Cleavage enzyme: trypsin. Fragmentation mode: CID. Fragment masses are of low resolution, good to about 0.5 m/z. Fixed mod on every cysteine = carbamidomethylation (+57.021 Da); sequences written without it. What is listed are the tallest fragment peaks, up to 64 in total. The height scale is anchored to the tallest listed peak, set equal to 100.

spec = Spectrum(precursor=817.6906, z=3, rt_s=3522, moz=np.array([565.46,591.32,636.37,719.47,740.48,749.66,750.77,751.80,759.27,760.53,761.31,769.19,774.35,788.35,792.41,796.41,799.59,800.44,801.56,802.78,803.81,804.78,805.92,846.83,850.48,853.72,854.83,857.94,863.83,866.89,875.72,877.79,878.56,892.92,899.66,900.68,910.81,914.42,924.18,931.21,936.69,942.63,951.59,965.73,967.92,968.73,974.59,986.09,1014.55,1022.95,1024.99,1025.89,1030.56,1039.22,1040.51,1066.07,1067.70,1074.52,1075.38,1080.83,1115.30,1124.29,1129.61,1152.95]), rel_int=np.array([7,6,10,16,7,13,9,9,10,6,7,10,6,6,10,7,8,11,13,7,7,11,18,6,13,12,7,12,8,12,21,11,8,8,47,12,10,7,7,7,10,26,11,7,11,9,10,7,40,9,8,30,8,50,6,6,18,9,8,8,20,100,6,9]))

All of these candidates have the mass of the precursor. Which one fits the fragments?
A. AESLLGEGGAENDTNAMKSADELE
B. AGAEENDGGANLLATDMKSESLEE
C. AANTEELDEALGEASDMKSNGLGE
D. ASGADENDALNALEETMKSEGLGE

Option D.

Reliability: confident, 99%
Fragment assignments:
565.46  b12++
591.32  y6
719.47  y7
760.53  b8
801.56  b16++
850.48  y8
866.89  b17++
931.21  b18++
951.59  y9
974.59  b19++
1025.89  y19++
1039.22  b20++
1040.51  b11-H2O
1067.70  b21++
1124.29  b22++
1129.61  b12
1152.95  b23++